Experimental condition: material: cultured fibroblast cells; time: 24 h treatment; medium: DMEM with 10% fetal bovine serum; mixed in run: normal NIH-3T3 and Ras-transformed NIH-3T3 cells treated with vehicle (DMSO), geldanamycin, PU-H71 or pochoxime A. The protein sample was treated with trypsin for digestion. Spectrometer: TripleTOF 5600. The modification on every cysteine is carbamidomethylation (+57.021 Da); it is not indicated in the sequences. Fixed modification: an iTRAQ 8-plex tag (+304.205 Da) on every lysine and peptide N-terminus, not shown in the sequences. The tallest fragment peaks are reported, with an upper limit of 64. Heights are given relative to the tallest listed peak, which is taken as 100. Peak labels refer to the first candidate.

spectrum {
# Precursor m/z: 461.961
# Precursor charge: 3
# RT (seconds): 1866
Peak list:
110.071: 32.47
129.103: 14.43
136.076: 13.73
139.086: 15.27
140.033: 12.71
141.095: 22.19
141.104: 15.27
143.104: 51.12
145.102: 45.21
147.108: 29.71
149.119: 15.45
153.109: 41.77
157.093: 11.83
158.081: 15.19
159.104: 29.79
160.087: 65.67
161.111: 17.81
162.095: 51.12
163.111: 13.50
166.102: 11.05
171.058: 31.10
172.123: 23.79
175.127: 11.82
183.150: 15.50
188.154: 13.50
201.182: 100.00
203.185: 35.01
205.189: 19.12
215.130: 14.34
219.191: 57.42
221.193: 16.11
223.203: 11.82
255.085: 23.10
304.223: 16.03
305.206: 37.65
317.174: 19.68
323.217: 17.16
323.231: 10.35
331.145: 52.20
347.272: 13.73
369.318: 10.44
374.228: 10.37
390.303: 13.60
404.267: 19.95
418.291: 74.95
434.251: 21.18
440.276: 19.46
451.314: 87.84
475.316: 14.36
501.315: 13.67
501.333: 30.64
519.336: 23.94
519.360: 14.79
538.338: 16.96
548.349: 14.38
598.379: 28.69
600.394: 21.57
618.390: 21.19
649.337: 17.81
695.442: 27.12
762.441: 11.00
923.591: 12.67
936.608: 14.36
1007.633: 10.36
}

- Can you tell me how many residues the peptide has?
  Length: 7 residues.

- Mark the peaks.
  451.314 → y1
418.291 → b1
305.206 → whole tag
501.333 → b2-H2O
598.379 → y2
519.336 → b2
600.394 → b3-H2O
390.303 → a1

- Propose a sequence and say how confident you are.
  LTVAPFK (0.98)

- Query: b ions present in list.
  b1 and b2.

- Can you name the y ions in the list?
  y1 and y2.

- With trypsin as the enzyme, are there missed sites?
  There are none.